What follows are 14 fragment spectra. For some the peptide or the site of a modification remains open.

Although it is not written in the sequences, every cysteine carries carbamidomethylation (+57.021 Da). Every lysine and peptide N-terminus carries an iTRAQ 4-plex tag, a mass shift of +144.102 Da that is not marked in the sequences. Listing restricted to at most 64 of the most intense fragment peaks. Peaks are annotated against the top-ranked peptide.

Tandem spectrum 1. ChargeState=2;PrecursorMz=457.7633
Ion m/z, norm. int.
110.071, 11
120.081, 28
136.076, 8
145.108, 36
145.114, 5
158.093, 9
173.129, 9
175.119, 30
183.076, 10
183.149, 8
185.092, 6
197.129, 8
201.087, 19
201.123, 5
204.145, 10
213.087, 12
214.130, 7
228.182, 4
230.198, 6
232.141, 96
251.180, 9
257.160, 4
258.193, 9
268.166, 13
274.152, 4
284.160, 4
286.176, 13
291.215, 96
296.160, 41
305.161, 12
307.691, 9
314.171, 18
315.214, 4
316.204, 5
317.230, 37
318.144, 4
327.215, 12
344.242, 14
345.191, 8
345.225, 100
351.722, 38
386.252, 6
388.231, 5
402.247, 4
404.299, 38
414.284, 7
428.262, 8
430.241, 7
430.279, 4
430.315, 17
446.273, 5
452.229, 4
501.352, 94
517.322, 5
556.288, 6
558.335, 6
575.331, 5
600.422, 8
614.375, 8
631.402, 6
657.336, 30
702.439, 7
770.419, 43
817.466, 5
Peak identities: none
Proposed peptides: not identified
Measured neutral mass: 913.512 Da

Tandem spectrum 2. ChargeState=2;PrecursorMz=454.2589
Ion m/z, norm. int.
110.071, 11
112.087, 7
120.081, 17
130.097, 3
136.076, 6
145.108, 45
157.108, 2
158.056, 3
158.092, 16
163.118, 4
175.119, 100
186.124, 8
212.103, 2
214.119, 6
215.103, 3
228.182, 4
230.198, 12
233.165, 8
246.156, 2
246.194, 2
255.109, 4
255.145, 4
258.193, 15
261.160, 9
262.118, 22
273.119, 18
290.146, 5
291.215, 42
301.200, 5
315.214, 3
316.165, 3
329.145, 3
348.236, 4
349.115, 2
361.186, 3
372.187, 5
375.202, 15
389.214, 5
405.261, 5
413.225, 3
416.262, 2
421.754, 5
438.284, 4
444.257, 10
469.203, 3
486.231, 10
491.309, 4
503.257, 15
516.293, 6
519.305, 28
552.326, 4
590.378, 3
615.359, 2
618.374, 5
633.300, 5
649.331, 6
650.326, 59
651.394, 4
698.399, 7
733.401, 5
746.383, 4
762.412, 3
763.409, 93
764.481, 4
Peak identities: none
Proposed peptides: unidentified
Measured neutral mass: 906.503 Da

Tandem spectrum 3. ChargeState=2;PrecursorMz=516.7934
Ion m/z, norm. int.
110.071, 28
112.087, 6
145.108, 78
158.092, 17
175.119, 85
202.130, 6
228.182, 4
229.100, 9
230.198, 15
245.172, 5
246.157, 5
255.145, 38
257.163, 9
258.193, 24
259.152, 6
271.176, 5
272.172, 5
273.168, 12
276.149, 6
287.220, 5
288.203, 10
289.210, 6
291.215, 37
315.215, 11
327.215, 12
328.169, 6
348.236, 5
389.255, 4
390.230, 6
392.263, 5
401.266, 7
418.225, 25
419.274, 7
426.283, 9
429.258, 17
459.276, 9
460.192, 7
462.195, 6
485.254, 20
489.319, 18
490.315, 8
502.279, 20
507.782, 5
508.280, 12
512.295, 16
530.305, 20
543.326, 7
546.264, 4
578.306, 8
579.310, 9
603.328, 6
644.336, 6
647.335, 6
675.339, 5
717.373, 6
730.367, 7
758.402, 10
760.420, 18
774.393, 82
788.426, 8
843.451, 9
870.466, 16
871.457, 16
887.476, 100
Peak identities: 175.12 (y1) | 502.28 (y4) | 603.33 (y5) | 717.37 (y6) | 774.39 (y7) | 258.19 (b1) | 315.22 (b2) | 429.26 (b3) | 530.31 (b4) | 758.40 (b6) | 158.09 (y1-NH3) | 257.16 (y2-NH3) | 485.25 (y4-NH3) | 512.30 (b4-H2O) | 230.20 (a1) | 287.22 (a2) | 401.27 (a3) | 507.78 (parent-NH3++) | 328.17 (int PMV) | 112.09 (imm(R-NH3)) | 145.11 (cleaved tag) | 508.28 (parent-NH3++ 13C)
Proposed peptides:
#1 IGNTPMVR picked at isotope +1 | 90%
Matched intensity: 48%; Measured neutral mass: 1031.572 Da (M+1 peak)

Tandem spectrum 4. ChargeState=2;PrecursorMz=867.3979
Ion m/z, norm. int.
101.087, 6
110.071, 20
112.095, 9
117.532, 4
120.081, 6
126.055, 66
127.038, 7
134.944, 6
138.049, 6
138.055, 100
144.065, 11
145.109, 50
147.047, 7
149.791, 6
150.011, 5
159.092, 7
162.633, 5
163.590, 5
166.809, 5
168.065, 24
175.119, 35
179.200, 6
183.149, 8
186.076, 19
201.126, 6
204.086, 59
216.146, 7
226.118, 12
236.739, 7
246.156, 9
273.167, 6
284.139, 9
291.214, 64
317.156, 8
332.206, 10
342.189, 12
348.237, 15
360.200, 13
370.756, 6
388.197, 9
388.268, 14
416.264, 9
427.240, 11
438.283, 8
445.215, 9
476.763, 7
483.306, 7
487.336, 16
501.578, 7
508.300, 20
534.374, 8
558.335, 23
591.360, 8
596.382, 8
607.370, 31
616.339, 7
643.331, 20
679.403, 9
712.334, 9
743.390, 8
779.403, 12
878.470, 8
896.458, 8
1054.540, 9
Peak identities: none
Proposed peptides: no peptide assigned
Measured neutral mass: 1732.781 Da

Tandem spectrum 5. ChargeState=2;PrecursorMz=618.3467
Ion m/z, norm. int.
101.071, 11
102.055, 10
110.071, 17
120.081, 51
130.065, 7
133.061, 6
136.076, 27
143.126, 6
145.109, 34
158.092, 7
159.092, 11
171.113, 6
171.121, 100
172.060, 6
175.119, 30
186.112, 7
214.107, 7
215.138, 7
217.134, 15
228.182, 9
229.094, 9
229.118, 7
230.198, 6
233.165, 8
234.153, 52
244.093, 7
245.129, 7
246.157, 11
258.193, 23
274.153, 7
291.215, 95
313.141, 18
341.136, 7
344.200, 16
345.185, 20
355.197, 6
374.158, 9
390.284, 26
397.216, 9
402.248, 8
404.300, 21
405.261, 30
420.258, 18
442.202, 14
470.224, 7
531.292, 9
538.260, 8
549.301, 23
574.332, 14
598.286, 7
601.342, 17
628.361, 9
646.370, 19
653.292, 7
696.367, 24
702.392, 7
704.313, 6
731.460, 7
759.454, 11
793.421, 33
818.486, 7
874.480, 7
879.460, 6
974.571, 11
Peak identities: none
Proposed peptides: unidentified
Measured neutral mass: 1234.679 Da

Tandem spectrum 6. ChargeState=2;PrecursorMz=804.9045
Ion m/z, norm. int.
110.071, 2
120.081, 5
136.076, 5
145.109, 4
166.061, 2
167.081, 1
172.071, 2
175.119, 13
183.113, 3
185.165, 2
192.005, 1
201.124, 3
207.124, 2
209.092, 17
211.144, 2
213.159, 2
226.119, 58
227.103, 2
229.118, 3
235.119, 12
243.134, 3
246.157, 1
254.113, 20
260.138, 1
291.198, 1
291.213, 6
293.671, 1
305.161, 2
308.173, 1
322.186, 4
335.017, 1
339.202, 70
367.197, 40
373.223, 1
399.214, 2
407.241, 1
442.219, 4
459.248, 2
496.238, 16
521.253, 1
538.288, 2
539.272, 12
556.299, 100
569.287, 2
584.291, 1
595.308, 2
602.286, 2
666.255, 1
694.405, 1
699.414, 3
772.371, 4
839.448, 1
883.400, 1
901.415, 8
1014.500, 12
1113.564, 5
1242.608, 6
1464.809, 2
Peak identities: none
Proposed peptides: no confident match
Measured neutral mass: 1607.794 Da

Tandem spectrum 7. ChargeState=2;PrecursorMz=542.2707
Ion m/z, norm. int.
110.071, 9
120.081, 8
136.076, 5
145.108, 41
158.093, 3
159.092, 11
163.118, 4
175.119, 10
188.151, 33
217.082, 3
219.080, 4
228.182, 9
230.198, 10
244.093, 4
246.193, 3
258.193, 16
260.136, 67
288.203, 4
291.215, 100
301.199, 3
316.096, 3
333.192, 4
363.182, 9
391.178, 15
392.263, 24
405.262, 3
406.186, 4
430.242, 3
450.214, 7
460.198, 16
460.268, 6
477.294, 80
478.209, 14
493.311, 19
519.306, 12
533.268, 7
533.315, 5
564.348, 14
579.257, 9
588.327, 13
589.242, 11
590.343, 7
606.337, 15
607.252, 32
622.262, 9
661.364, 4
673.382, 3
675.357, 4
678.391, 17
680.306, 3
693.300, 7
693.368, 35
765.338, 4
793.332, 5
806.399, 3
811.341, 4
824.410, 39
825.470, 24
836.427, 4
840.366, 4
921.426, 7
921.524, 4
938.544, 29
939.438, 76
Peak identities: none
Proposed peptides: unassigned
Measured neutral mass: 1082.527 Da

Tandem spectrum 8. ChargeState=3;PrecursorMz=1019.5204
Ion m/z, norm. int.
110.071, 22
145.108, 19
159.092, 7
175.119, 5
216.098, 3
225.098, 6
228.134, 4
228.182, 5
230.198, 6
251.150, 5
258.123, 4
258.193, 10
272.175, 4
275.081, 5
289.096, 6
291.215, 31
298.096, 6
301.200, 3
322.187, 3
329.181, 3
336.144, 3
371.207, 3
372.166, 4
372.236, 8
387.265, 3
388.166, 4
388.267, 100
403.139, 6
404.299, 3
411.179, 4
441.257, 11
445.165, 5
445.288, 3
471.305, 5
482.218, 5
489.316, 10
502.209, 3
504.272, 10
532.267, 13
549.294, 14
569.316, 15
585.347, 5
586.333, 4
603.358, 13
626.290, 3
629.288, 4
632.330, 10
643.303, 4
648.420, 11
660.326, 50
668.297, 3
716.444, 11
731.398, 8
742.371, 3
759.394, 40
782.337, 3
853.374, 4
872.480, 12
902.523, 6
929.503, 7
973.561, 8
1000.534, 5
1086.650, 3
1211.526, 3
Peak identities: none
Proposed peptides: no peptide assigned
Measured neutral mass: 3055.539 Da

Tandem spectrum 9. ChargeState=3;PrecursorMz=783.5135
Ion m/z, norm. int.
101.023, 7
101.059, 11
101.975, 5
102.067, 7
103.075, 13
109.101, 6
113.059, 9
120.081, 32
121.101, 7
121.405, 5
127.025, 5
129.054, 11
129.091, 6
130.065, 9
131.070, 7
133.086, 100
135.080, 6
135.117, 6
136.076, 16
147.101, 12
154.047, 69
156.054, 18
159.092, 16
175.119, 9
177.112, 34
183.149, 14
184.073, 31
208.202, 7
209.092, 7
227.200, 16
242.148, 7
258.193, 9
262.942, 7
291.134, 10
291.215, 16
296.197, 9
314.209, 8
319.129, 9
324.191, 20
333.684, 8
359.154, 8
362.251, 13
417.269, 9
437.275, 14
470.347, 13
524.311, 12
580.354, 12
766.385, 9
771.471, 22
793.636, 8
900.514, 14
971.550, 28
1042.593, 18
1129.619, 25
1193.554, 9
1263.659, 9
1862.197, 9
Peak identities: 291.22 (y1) | 362.25 (y2) | 258.19 (b1) | 120.08 (imm(F))
Proposed peptides:
#1 LILLKMAKVGLLFGGAK | 45%
#2 something unlisted | 55%
Measured neutral mass: 2347.519 Da

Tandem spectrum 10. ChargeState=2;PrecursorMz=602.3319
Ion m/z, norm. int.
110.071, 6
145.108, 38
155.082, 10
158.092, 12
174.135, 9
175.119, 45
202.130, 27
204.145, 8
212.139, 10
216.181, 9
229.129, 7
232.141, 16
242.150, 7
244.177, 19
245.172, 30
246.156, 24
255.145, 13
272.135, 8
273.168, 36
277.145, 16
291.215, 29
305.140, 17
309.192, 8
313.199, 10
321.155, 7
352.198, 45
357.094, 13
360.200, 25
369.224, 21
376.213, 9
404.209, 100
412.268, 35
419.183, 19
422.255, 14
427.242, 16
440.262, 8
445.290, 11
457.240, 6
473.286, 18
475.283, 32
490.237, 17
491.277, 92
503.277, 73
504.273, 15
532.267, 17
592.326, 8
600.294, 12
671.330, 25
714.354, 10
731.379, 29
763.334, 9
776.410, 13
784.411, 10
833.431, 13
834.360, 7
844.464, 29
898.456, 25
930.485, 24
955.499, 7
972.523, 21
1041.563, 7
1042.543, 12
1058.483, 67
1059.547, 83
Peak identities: 175.12 (y1) | 490.24 (y4) | 731.38 (y6) | 844.46 (y7) | 972.52 (y8) | 232.14 (b1) | 360.20 (b2) | 473.29 (b3) | 158.09 (y1-NH3) | 272.14 (y2-NH3) | 714.35 (y6-NH3) | 955.50 (y8-NH3) | 204.15 (a1) | 445.29 (a3) | 145.11 (cleaved tag)
Proposed peptides:
#1 SQLQISNNR | 75%
#2 something unlisted | 25%
Measured neutral mass: 1202.649 Da

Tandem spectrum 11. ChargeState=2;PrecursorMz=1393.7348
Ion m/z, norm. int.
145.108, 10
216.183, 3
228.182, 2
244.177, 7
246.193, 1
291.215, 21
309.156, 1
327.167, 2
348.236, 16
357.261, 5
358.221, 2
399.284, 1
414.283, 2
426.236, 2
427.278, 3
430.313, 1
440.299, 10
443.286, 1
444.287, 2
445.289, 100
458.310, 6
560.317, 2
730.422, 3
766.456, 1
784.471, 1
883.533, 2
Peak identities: 291.22 (y1) | 348.24 (y2) | 445.29 (y3) | 560.32 (y4) | 730.42 (y6) | 244.18 (b1) | 357.26 (b2) | 458.31 (b3) | 784.47 (b6) | 883.53 (b7) | 427.28 (y3-H2O) | 440.30 (b3-H2O) | 766.46 (b6-H2O) | 216.18 (a1) | 430.31 (a3) | 309.16 (int PTQ-H2O) | 327.17 (int PTQ) | 426.24 (int PTQV) | 145.11 (cleaved tag)
Proposed peptides:
#1 VLTPTQVMNRPSSISWDGLDPGK | 90%
Matched intensity: 94%; Measured neutral mass: 2785.455 Da

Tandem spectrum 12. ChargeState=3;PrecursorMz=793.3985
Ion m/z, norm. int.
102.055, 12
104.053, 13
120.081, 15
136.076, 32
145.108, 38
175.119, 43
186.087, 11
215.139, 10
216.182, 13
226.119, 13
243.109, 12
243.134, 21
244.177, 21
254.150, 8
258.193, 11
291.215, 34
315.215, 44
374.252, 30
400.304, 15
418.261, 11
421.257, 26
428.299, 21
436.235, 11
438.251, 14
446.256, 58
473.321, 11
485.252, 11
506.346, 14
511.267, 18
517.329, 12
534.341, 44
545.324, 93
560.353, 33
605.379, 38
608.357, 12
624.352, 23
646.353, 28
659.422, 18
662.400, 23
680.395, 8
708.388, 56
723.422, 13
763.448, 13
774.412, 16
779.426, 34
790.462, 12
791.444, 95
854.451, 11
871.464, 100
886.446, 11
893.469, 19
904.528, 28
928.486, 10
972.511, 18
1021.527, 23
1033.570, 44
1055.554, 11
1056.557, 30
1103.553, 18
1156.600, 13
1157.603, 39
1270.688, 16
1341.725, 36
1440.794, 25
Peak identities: 291.22 (y1) | 438.25 (y2) | 624.35 (y4) | 723.42 (y5) | 315.22 (b2) | 446.26 (b3) | 545.32 (b4) | 708.39 (b5) | 779.43 (b6) | 893.47 (b7) | 1021.53 (b8) | 374.25 (y2-CH4SO) | 473.32 (y3-CH4SO) | 560.35 (y4-CH4SO) | 659.42 (y5-CH4SO) | 790.46 (y6-CH4SO) | 418.26 (a3) | 517.33 (a4) | 680.40 (a5) | 104.05 (imm(M)) | 136.08 (imm(Y)) | 145.11 (cleaved tag)
Proposed peptides:
#1 GLMVYANQVASDMMVSVM(+15.99)K | 99%
Matched intensity: 39%; Measured neutral mass: 2377.174 Da

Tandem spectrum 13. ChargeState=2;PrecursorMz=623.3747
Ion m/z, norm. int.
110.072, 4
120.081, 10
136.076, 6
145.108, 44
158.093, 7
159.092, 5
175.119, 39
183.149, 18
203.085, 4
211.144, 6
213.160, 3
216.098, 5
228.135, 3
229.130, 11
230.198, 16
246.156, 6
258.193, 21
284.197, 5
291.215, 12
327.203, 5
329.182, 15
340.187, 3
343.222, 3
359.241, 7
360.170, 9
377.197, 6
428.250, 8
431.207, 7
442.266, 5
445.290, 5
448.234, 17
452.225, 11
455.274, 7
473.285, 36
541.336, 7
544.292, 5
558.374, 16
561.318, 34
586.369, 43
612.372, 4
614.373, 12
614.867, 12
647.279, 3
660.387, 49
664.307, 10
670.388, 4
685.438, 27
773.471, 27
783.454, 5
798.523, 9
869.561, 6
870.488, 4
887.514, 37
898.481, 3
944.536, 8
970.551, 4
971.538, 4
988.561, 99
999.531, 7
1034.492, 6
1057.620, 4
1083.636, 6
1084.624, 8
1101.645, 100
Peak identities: 175.12 (y1) | 246.16 (y2) | 377.20 (y3) | 448.23 (y4) | 561.32 (y5) | 660.39 (y6) | 773.47 (y7) | 887.51 (y8) | 988.56 (y9) | 258.19 (b1) | 359.24 (b2) | 473.29 (b3) | 586.37 (b4) | 685.44 (b5) | 798.52 (b6) | 869.56 (b7) | 158.09 (y1-NH3) | 229.13 (y2-NH3) | 360.17 (y3-NH3) | 431.21 (y4-NH3) | 544.29 (y5-NH3) | 870.49 (y8-NH3) | 970.55 (y9-H2O) | 971.54 (y9-NH3) | 455.27 (b3-H2O) | 230.20 (a1) | 445.29 (a3) | 558.37 (a4) | 614.37 (parent-H2O++) | 614.87 (parent-NH3++) | 203.09 (int AM) | 213.16 (int LV) | 216.10 (int TN) | 228.14 (int NL) | 284.20 (int VIA) | 327.20 (int NLV) | 329.18 (int TNL) | 428.25 (int TNLV) | 145.11 (cleaved tag)
Proposed peptides:
#1 LTNLVIAMAR | 99%
Matched intensity: 72%; Measured neutral mass: 1244.735 Da

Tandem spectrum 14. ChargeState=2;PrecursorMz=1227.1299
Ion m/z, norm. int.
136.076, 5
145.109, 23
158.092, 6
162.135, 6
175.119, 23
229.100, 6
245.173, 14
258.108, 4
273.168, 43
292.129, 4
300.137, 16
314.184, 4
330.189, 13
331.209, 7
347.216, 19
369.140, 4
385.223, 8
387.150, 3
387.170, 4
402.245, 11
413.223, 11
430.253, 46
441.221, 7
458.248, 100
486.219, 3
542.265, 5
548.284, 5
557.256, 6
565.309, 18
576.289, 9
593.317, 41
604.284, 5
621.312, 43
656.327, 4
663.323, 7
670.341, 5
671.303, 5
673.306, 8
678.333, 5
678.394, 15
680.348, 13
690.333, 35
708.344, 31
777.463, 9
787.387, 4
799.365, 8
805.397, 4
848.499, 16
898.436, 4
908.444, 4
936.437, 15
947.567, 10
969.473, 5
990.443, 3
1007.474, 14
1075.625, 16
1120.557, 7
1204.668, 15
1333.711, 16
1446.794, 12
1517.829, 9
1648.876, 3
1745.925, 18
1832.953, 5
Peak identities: 175.12 (y1) | 331.21 (y3) | 402.25 (y4) | 565.31 (y5) | 678.39 (y6) | 777.46 (y7) | 848.50 (y8) | 947.57 (y9) | 1075.63 (y10) | 1204.67 (y11) | 1333.71 (y12) | 1446.79 (y13) | 1517.83 (y14) | 1648.88 (y15) | 1745.93 (y16) | 1832.95 (y17) | 273.17 (b1) | 330.19 (b2) | 458.25 (b3) | 621.31 (b4) | 708.34 (b5) | 805.40 (b6) | 936.44 (b7) | 1007.47 (b8) | 1120.56 (b9) | 158.09 (y1-NH3) | 314.18 (y3-NH3) | 385.22 (y4-NH3) | 548.28 (y5-NH3) | 441.22 (b3-NH3) | 604.28 (b4-NH3) | 690.33 (b5-H2O) | 787.39 (b6-H2O) | 990.44 (b8-NH3) | 245.17 (a1) | 430.25 (a3) | 593.32 (a4) | 680.35 (a5) | 908.44 (a7) | 229.10 (int PM) | 258.11 (int EQ) | 292.13 (int QY) | 300.14 (int PMA) | 369.14 (int EEQ-H2O) | 387.15 (int EEQ) | 387.17 (int SPMA) | 413.22 (int PMAI) | 486.22 (int EEQV) | 542.27 (int PMAIE) | 671.30 (int PMAIEE) | 136.08 (imm(Y)) | 145.11 (cleaved tag)
Proposed peptides:
#1 QGQYSPMAIEEQVAVIYAGVR | 99%
Matched intensity: 90%; Measured neutral mass: 2452.245 Da

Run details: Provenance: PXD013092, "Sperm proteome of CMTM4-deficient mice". organism=Mus musculus. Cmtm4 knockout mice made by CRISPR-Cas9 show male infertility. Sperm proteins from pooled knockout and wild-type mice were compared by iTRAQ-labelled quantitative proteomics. Recorded for this sample: material: sperm; itraq mix: Cmtm4 knockout and wild type. Proteins were subjected to digestion with trypsin. Measurements were performed with Q Exactive as the instrument.